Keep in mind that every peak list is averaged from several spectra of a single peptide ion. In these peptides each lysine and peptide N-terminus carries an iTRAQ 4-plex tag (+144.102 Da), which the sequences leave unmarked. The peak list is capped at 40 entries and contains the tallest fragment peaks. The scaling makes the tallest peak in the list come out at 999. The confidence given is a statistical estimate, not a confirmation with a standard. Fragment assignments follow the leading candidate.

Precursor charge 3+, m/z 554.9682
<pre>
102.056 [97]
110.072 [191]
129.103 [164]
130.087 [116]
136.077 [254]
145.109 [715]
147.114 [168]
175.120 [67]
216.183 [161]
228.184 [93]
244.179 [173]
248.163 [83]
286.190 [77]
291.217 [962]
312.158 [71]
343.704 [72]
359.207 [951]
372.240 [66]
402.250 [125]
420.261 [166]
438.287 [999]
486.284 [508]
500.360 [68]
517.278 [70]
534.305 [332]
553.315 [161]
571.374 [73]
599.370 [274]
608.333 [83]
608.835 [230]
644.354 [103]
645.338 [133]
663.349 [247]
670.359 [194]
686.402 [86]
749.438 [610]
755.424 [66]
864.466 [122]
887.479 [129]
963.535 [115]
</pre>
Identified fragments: 102.056 = imm. E, 145.109 = tag ion, 291.217 = y1, 372.240 = b2, 402.250 = y2-H2O, 420.261 = y2, 486.284 = b3, 517.278 = y3-NH3, 534.305 = y3, 571.374 = a4, 599.370 = b4, 645.338 = y4-H2O, 663.349 = y4, 686.402 = b5, 755.424 = b6-H2O, 887.479 = b7
First choice: INNISSNIENEK - 99%
Modifications: only the fixed ones
Formula: C64[13C]6H119N19[15N]2O25
Calculated mass: 1661.8828 Da
Cleavages seen: 9 of 11
Order not fixed by the main ion series: I1-N2, S6-N7

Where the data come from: The sample was prepared from Plasmodium falciparum. These are HCD spectra.